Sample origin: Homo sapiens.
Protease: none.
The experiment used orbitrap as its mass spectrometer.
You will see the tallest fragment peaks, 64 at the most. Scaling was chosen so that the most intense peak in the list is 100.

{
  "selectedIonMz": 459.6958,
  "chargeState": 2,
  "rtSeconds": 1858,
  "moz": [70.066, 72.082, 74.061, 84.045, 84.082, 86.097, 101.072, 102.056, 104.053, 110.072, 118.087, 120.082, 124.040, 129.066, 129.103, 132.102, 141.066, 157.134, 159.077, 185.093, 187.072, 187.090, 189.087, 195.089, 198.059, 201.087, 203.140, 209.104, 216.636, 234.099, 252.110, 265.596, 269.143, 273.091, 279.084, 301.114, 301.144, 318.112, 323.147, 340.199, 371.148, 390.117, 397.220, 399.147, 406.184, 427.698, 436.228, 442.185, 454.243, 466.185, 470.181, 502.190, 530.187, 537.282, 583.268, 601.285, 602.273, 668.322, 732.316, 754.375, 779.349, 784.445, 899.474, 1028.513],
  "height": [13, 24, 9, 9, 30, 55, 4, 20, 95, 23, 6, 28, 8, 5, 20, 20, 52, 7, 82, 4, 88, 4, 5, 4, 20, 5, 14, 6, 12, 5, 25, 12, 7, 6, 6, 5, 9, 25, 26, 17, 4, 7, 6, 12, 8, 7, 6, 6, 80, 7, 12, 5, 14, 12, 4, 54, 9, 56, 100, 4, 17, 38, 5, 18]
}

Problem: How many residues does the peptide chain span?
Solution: It has 9 residues.

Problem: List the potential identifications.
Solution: GEMM[+15.9949]GGHAI, confident, 99%

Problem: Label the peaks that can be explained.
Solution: [(732.32, "y7"), (104.05, "immonium M"), (187.07, "b2"), (159.08, "a2"), (454.24, "y5"), (668.32, "y7-CH4SO"), (86.10, "immonium L/I"), (601.29, "y6"), (323.15, "GGHA internal"), (318.11, "b3"), (252.11, "GGH internal"), (110.07, "immonium H"), (132.10, "y1"), (102.06, "immonium E"), (340.20, "y3"), (203.14, "y2"), (537.28, "y6-CH4SO"), (399.15, "M[+15.9949]GGH internal"), (84.05, "immonium E-H2O"), (301.14, "y6 2+"), (427.70, "prec-CH4SO 2+"), (269.14, "y6-CH4SO 2+"), (279.08, "MM[+15.9949] internal"), (209.10, "HA internal"), (397.22, "y4"), (195.09, "GH internal")]